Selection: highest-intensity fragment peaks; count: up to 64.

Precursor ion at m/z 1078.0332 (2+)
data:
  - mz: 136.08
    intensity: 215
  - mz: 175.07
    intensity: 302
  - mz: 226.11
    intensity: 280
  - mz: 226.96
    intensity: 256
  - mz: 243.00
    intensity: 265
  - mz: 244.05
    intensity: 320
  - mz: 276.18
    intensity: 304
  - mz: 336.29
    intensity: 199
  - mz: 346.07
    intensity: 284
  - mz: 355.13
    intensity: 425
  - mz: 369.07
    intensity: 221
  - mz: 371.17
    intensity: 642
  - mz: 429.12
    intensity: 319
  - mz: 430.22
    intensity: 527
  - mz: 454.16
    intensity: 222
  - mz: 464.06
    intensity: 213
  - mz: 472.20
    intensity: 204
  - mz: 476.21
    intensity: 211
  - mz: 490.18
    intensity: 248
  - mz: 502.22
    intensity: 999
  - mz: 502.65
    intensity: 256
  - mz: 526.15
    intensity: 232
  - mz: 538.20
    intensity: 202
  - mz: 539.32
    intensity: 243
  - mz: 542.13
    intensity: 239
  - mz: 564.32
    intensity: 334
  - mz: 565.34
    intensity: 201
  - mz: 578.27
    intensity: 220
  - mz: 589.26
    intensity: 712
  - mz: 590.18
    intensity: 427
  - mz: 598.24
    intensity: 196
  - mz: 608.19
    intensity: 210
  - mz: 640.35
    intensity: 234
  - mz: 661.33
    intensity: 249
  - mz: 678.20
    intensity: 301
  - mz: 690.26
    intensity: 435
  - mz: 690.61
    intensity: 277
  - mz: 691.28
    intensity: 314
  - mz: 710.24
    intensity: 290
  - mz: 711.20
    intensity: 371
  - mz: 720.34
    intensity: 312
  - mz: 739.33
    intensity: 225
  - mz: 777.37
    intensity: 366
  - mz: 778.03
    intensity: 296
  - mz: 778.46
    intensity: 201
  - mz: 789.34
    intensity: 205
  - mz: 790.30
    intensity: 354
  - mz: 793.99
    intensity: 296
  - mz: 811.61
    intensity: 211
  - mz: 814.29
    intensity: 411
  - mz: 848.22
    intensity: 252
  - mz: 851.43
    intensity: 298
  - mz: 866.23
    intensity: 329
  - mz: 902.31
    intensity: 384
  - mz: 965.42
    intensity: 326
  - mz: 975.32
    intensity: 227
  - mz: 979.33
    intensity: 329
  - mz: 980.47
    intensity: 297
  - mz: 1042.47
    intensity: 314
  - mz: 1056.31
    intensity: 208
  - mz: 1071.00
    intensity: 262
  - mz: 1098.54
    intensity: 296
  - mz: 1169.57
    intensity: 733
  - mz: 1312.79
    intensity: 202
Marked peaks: 136.08 immonium Y; 226.11 b2-NH3; 243.00 b2; 276.18 y2; 371.17 b3; 502.22 y4; 589.26 y5; 690.26 y6; 710.24 b6-NH3; 789.34 y7; 814.29 b7; 902.31 y8
Peptide: NQQLQDSYLYLVTSPEEK, 0.99
Mass error: +1.7 ppm; Bond coverage: 9 of 17; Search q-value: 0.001; Source protein: Thiamine-phosphate synthase (thiE, Q111P4); Location: 143-160; Species: Trichodesmium erythraeum; Order not fixed by the main ion series: N1-Q2, L4-S7, Y8-Y10, P15-E16, E17-K18

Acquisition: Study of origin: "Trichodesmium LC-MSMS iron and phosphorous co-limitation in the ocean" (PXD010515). Organism(s): Trichodesmium erythraeum IMS101. The digestion used trypsin. The spectra were recorded on Orbitrap Fusion. Fragment m/z values are accurate only to about 0.5.